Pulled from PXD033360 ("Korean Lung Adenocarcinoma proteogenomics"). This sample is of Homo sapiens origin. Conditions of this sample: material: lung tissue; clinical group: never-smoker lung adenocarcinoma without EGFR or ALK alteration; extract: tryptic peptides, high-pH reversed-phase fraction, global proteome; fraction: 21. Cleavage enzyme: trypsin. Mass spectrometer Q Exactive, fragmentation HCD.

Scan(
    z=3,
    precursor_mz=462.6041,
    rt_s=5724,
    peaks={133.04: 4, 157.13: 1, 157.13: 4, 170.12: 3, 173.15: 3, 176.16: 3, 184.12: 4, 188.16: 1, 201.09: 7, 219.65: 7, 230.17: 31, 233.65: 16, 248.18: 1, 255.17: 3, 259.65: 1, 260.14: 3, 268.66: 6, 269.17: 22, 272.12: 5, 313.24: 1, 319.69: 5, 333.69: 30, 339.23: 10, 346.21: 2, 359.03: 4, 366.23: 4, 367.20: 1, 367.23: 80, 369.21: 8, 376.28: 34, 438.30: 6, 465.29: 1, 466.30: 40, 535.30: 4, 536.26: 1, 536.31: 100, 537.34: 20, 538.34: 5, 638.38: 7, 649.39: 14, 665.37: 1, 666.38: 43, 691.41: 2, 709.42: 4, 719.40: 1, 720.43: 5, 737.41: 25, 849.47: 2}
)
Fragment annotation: C(cam) immonium = 133.04, b1²⁺ = 184.12, internal AE = 201.09, cleaved tag = 230.17, b2²⁺ = 233.65, y2-NH3²⁺ = 260.14, y2²⁺ = 268.66, b3²⁺ = 269.17, internal AEA = 272.12, b4²⁺ = 333.69, a1 = 339.23, b1 = 367.23, b5²⁺ = 369.21, y1 = 376.28, a2 = 438.30, b2 = 466.30, y2 = 536.31, a4 = 638.38, y3 = 649.39, b4 = 666.38, a5 = 709.42, b5-H2O = 719.40, y4 = 720.43, b5 = 737.41, y5 = 849.47
Rank 1: (+229.16)-HVAEAIC(+57.02)K(+229.16)
Assignment confidence: very strong
Modifications: a TMT 6/10/11-plex tag on the N-terminus, carbamidomethylation on C7 and a TMT 6/10/11-plex tag on K8 | Chemical formula: C55[13C]8H106N14[15N]2O16S | Calculated monoisotopic mass: 1384.7903 Da | Error: +0.2 ppm | Intensity explained: 86% | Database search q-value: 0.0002 | Source protein: Apolipoprotein B-100 (APOB, P04114) | Organism: Homo sapiens